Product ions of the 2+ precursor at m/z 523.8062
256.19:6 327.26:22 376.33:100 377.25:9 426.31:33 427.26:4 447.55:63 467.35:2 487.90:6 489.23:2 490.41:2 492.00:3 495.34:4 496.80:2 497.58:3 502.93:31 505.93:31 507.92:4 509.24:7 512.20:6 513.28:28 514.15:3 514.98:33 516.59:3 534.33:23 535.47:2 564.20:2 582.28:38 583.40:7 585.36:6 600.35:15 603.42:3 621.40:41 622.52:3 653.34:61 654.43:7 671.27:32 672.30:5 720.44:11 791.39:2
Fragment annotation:
256.19 b3
327.26 b4
376.33 y1
377.25 y1 iso1
426.31 b5
427.26 b5 iso1
447.55 y2
467.35 y8^2
495.34 b6-18
513.28 b6
514.15 b6 iso1
514.98 precursor-18^2
534.33 y3
535.47 y3 iso1
600.35 b7
603.42 y4-18
621.40 y4
622.52 y4 iso1
653.34 b8-18
654.43 b8-18 iso1
671.27 b8
672.30 b8 iso1
720.44 y5
Best hit: [Acetyl]-AAAAVSSAK[TMT6plex], almost certain
PTMs: acetylation on the N-terminus and a TMT 6/10/11-plex tag on K9
Calculated monoisotopic mass: 1045.5971 Da
Backbone bonds with an ion: 7 of 8
Protein: 5-formyltetrahydrofolate cyclo-ligase (MTHFS, P49914)
Position in protein: 2-10
Precursor neutral mass: 1045.598 Da
Stretches of unproven order: none

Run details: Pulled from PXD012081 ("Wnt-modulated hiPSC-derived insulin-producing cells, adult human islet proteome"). The sample derives from Homo sapiens. The sample: run type: fraction series; material: hiPSC-derived pancreatic endocrine cells and adult pancreatic islets (mixed in TMT pool); extract: basic pH reversed-phase peptide fraction. The peptides come from proteins digested with trypsin. Tandem mass spectra were obtained on Orbitrap Fusion by means of CID fragmentation. The fragment scans are low resolution (about ±0.5 m/z).